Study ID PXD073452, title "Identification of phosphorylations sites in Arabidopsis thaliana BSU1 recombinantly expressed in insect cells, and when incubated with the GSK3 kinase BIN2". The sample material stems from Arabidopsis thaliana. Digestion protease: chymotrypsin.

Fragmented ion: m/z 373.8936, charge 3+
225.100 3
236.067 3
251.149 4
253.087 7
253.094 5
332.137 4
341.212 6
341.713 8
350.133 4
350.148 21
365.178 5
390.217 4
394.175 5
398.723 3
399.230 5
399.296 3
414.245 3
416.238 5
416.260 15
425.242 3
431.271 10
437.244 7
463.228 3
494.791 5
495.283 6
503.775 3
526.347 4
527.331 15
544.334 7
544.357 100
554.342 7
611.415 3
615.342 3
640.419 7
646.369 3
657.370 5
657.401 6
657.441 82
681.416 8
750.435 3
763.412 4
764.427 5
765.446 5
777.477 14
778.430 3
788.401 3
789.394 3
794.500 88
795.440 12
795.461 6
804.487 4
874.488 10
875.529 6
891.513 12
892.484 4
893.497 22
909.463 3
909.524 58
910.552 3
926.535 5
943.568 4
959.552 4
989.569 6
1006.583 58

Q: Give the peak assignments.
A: 416.260 y3, 544.357 y4, 657.441 y5, 794.500 y6, 909.524 y7, 1006.583 y8, 463.228 b4, 494.791 b8²⁺, 399.230 y3-NH3, 526.347 y4-H2O, 527.331 y4-NH3, 640.419 y5-NH3, 777.477 y6-NH3, 891.513 y7-H2O, 892.484 y7-NH3, 989.569 y8-NH3, 495.283 y8-NH3²⁺, 225.100 int. DH-CO, 251.149 int. HI, 253.094 int. DH, 350.148 int. PDH

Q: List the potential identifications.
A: IPDHIKRQL 0.99

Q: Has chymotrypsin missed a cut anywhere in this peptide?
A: No, none.